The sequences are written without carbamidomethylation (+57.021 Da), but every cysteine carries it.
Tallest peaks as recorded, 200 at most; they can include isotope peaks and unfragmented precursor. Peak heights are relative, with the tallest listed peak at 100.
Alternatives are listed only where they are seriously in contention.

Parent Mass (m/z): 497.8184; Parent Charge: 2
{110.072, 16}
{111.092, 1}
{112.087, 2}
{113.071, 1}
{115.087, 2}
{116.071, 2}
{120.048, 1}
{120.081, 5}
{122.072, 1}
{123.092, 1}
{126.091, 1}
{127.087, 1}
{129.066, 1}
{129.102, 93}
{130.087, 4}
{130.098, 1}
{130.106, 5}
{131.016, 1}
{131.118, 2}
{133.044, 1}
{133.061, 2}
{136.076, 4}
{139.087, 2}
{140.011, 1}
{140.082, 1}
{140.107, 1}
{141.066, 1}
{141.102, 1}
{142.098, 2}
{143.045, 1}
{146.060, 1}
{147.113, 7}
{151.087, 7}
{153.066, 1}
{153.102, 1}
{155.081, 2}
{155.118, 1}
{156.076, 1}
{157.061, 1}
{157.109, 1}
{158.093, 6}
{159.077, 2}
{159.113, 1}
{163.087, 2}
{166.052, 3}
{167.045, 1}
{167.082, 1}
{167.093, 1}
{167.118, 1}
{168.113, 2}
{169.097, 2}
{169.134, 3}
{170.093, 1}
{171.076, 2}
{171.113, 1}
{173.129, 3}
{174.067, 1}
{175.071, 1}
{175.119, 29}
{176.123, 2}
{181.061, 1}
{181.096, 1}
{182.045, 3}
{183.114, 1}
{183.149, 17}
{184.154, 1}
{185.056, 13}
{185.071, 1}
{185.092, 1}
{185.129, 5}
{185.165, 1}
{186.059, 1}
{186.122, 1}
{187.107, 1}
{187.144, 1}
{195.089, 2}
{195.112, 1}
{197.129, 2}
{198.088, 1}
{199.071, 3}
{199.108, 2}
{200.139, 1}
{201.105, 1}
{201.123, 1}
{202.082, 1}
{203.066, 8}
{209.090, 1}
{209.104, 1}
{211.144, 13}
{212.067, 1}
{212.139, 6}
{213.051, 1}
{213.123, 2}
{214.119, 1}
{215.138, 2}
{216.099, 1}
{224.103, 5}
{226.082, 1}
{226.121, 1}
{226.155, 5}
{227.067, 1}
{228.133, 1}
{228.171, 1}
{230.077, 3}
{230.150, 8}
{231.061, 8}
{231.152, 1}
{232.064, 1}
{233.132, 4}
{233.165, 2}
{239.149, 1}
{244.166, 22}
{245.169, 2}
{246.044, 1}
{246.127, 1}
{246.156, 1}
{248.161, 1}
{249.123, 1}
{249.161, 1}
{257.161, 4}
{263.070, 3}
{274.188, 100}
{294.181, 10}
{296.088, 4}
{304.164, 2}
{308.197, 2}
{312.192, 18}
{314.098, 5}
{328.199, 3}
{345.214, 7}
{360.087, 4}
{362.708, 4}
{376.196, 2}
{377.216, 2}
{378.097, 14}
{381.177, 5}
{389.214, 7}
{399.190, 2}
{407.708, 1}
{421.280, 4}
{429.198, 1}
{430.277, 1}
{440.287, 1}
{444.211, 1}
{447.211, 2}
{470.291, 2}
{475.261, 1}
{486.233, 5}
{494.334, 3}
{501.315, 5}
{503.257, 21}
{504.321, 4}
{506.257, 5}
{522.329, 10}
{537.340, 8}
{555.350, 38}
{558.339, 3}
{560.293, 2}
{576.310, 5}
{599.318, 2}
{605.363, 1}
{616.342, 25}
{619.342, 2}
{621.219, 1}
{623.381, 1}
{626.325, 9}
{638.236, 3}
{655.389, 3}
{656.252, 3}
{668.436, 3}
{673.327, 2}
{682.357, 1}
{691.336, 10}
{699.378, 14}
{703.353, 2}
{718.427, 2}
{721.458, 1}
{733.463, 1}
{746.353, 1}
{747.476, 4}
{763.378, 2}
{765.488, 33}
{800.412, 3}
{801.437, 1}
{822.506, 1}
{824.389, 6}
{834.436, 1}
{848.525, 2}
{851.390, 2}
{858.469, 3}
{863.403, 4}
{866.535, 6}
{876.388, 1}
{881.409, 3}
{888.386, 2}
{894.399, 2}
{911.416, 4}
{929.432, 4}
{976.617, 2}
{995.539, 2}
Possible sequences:
1. KTPLPLTPK (0.99)
Modifications: none
Calculated monoisotopic mass: 993.6223 Da
Share of listed intensity explained: 28%
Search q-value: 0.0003
Precursor neutral mass: 993.622 Da
Stretches of unproven order: none
Labelled peaks: [(129.102, "y1-H2O"), (130.087, "y1-NH3"), (130.106, "y1-H2O M+1"), (147.113, "y1"), (212.139, "b2-H2O"), (213.123, "b2-NH3"), (226.155, "y2-H2O"), (230.150, "b2"), (231.152, "b2 M+1"), (244.166, "y2"), (245.169, "y2 M+1"), (345.214, "y3"), (440.287, "b4"), (537.340, "b5"), (555.350, "y5"), (668.436, "y6"), (733.463, "b7-H2O"), (747.476, "y7-H2O"), (765.488, "y7"), (848.525, "b8"), (866.535, "y8")]

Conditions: Species in the dataset: Spodoptera frugiperda and Trichoplusia ni. Conditions of this sample: strain: Sf21; material: cells; extract: tryptic peptides, high pH reversed-phase prefractionated; method: MaxQuant Andromeda peak list, HCD FTMS. Enzyme: trypsin. Note that fragments of known charge are reported as if singly charged.